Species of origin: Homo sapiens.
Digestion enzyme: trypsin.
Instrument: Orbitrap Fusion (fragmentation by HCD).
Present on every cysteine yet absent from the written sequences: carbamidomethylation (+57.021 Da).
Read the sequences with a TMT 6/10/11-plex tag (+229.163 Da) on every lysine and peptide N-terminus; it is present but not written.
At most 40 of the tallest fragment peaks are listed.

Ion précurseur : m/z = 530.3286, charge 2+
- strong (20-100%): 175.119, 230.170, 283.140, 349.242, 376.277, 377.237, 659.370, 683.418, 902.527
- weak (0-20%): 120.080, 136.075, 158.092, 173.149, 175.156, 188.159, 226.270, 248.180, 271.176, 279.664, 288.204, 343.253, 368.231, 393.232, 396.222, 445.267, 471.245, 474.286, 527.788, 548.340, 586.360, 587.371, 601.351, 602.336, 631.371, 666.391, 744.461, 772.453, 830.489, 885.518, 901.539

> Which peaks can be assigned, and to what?
120.080 [imm F]; 158.092 [y1-NH3]; 175.119 [y1]; 230.170 [intact tag]; 271.176 [y2-NH3]; 283.140 [int PGQ]; 288.204 [y2]; 349.242 [a1]; 377.237 [b1]; 396.222 [int PGQI]; 474.286 [b2]; 586.360 [y5]; 631.371 [a4]; 659.370 [b4]; 666.391 [y6-NH3]; 683.418 [y6]; 744.461 [a5]; 772.453 [b5]

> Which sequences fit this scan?
FPGQILR
Assignment confidence: fairly confident
Close rivals: none

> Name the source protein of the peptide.
tRNA (adenine(58)-N(1))-methyltransferase, mitochondrial (TRMT61B, Q9BVS5), residues 196 to 202.

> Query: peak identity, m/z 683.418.
The signal at m/z 683.418 corresponds to y6, namely the last 6 residues (PGQILR), charge 1+.

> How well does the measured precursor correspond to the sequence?
Referenced to the computed m/z of 530.3293, the error is -1.2 ppm.

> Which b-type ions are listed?
b1, b2, b4 and b5.